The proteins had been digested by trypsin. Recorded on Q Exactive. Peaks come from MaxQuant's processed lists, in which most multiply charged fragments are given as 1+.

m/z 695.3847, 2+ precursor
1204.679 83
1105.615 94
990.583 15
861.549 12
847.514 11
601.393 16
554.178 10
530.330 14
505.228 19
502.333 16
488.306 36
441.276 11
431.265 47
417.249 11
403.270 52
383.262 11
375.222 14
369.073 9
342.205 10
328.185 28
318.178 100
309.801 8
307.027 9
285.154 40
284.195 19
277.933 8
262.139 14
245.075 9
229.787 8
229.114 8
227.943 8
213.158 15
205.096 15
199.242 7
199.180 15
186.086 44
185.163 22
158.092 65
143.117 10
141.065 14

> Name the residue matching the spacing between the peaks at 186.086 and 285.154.
The gap comes to 99.068. The residue that fits is valine (V), residue mass 99.068.

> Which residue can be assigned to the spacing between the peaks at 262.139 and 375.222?
The gap amounts to 113.083; the matching residue is leucine or isoleucine (L/I) at residue mass 113.084.

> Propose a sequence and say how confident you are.
NAVDEFLLLLDK, probability 0.99

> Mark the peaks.
262.14 -> y2+ | 375.22 -> y3+ | 488.31 -> y4+ | 601.39 -> y5+ | 861.55 -> y7+ | 990.58 -> y8+ | 1105.62 -> y9+ | 1204.68 -> y10+ | 186.09 -> b2+ | 285.15 -> b3+ | 158.09 -> a2+ | 245.08 -> DE internal | 505.23 -> DEFL internal

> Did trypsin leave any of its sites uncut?
No missed sites.

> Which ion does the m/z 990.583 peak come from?
m/z 990.583 is labelled y8+, which refers to the last 8 residues (EFLLLLDK), charge 1+.